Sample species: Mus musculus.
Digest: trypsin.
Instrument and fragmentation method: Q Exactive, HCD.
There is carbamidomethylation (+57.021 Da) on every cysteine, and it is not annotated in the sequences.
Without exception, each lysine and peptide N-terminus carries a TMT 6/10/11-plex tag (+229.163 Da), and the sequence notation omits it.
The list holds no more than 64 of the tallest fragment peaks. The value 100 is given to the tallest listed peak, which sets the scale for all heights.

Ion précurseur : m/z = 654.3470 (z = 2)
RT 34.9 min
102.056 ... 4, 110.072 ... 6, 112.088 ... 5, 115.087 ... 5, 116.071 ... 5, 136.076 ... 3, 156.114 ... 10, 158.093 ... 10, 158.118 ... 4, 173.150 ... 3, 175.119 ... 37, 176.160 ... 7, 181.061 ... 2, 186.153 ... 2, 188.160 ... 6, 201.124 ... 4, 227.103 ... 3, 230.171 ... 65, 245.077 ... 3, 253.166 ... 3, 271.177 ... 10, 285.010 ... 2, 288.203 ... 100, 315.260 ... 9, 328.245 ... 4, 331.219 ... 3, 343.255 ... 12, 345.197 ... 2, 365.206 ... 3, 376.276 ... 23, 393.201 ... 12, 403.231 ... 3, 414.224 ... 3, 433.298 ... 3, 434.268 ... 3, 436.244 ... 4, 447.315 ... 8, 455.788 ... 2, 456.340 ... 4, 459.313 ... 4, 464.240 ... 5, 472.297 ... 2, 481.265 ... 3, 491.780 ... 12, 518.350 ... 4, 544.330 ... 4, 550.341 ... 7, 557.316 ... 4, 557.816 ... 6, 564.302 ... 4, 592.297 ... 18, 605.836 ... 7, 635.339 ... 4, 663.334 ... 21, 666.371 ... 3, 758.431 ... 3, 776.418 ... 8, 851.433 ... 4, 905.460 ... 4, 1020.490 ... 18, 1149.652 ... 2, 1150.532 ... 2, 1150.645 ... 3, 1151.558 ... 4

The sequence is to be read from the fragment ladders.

At charge 2+, a precursor m/z of 654.3470 gives a neutral mass of 1306.679 Da.

y series, read from the C-terminus, starting from water plus a proton (19.018):
y1 175.119: +156.101 = R
y2 288.203: +113.084 = L/I
y3 403.231: +115.028 = D
From the end of the y ladder to the whole peptide (MH+): 904.46 = a stretch that the mass alone does not identify

b series, N-terminal end first, starting from the mass of a proton (1.007):
b1 393.201: +392.194 = M(+31.99) with the terminal +229.16
b2 464.240: +71.039 = A
b3 592.297: +128.057 = Q
b4 663.334: +71.037 = A
b5 776.418: +113.084 = L/I
b6 905.460: +129.042 = E
b7 1020.490: +115.030 = D
Remaining mass between the last b ion and MH+ - H2O: 269.19 = possibly L/I + R (order not shown)

The peptide that matches is M[Dioxidation]AQALEDLR, with a calculated mass of 1306.675 Da. Note that the steps do not separate L from I.

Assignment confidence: 90%
Marked peaks:
mz,ion
175.119,y1 +R
288.203,y2 +L
403.231,y3 +D
393.201,b1 +M[Dioxidation]
464.240,b2 +A
592.297,b3 +Q
663.334,b4 +A
776.418,b5 +L
905.460,b6 +E
1020.490,b7 +D
158.093,y1-NH3
271.177,y2-NH3
365.206,a1
436.244,a2
564.302,a3
635.339,a4
245.077,ED internal
102.056,immonium E
112.088,immonium R-NH3
230.171,tag ion